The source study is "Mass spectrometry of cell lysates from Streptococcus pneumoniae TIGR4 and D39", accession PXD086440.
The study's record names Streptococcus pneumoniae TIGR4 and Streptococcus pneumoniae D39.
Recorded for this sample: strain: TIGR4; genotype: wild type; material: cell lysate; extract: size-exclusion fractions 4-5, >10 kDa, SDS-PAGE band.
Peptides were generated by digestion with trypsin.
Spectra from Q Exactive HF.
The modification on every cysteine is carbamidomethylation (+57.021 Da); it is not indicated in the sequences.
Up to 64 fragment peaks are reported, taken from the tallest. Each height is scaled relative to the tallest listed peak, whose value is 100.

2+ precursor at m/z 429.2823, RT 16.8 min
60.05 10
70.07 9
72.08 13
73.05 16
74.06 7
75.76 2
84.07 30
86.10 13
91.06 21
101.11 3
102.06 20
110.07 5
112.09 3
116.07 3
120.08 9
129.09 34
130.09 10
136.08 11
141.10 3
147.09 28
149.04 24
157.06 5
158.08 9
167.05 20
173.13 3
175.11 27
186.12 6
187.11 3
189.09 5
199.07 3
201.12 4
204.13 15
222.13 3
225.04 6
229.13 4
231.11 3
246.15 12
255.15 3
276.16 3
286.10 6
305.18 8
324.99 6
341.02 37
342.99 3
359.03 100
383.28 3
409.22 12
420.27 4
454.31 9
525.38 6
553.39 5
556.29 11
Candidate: RILAVTGK
Posterior probability: 0.90
Formula: C38H72N12O10
Matched intensity: 16%
Bonds covered: 4 of 7
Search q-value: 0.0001
Protein's organism: Streptococcus pneumoniae
Assigned peaks: 72.08 imm(V) | 74.06 imm(T) | 86.10 imm(L/I) | 101.11 imm(K) | 112.09 imm(R-NH3) | 130.09 y1-NH3 | 186.12 y2-H2O | 187.11 y2-NH3 | 204.13 y2 | 305.18 y3 | 383.28 b3 | 454.31 b4 | 553.39 b5